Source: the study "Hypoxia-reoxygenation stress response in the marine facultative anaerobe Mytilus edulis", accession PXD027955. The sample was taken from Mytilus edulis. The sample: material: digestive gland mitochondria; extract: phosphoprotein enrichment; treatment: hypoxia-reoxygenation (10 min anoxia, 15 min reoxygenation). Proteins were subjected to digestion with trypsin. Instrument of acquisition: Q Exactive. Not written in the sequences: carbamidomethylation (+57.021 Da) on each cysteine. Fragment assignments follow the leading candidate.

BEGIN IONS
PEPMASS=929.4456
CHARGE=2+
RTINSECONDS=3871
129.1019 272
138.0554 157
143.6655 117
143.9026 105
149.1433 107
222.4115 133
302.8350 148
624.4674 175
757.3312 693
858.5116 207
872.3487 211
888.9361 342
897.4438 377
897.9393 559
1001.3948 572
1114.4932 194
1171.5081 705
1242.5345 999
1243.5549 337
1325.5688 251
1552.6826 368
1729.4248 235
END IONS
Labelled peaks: 757.3312 [y6], 872.3487 [y7], 897.4438 [precursor-CH4SO++], 897.9393 [precursor-CH4SO++ iso1], 1001.3948 [y8], 1114.4932 [y9], 1171.5081 [y10], 1242.5345 [y11], 1325.5688 [y12-CH4SO]
Best match: KLLNM[+15.9949]AGIEDCYTSAR
Confidence: 90%
Runners-up: none found
Elemental formula: C77H128N22O27S2 | Share of listed intensity explained: 63% | Cleavages seen: 6 of 15 | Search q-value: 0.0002 | From protein: Small ribosomal subunit protein uS5 (MEDL_48894, A0A8S3TRQ2) | Organism: Mytilus edulis